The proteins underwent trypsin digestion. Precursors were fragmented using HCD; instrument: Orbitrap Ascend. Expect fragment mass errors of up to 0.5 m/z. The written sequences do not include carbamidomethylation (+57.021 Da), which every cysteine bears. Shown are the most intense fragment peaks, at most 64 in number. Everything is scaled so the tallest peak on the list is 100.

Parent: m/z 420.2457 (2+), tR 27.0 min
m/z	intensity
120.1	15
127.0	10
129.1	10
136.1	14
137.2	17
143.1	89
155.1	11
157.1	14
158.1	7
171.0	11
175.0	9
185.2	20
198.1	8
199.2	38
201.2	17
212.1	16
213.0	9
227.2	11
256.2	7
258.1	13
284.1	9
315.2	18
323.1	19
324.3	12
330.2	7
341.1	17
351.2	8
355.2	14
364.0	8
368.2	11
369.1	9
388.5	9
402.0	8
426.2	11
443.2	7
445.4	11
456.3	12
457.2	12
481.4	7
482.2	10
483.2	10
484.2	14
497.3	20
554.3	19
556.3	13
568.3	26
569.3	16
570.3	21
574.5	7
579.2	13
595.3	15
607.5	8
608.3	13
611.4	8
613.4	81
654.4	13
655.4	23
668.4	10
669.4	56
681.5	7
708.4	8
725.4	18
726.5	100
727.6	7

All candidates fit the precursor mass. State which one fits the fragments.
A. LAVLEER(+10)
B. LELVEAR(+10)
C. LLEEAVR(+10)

C; LLEEAVR(+10). How many b and y ions does each candidate match? 7 for A, 6 for B and 10 for C.

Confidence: secure, 99%
What each peak is:
185.2: y1
284.1: y2
355.2: y3
484.2: y4
613.4: y5
726.5: y6
364.0: y6^2
227.2: b2
556.3: b5
655.4: b6
595.3: y5-H2O
708.4: y6-H2O
199.2: a2
727.6: y6 M+1